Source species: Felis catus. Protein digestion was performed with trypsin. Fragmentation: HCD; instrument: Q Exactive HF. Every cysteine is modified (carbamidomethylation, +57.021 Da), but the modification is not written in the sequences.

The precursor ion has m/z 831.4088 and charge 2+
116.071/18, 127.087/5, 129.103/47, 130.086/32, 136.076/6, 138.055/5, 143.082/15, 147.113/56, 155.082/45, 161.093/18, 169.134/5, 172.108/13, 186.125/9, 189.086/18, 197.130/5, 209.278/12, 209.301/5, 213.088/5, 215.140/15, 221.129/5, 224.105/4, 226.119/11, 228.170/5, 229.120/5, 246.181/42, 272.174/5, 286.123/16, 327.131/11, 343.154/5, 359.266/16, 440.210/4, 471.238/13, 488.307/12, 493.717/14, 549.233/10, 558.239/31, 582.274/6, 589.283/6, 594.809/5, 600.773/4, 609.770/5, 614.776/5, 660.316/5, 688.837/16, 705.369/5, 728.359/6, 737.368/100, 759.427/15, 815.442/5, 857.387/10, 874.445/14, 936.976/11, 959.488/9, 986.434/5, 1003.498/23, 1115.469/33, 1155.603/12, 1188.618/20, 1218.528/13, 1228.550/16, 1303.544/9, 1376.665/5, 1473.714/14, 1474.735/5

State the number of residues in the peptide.
A total of 16 residues.

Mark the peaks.
147.113 [y1]; 246.181 [y2]; 359.266 [y3]; 488.307 [y4]; 759.427 [y7]; 874.445 [y8]; 1003.498 [y9]; 1188.618 [y11]; 594.809 [y11++]; 660.316 [y12++]; 1376.665 [y13]; 688.837 [y13++]; 1473.714 [y14]; 737.368 [y14++]; 189.086 [b2]; 1303.544 [b13]; 129.103 [y1-H2O]; 130.086 [y1-NH3]; 228.170 [y2-H2O]; 728.359 [y14-H2O++]; 161.093 [a2]; 127.087 [internal PG-CO]; 143.082 [internal AA]; 155.082 [internal PG]; 186.125 [internal GK]; 286.123 [internal PGM]; 471.238 [internal PGMGK]

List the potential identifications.
STPGMGKEDAAEEIVK (confidence 0.99)

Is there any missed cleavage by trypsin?
missed=1; after K7.

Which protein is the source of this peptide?
Microtubule associated protein 1A (MAP1A, A0ABI7Z5R3), residues 1273 to 1288.

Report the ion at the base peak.
The ion at m/z 737.368 is y14++, corresponding to the last 14 residues (PGMGKEDAAEEIVK), charge 2+.

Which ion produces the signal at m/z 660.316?
The ion y12++ accounts for m/z 660.316: the last 12 residues (MGKEDAAEEIVK), charge 2+.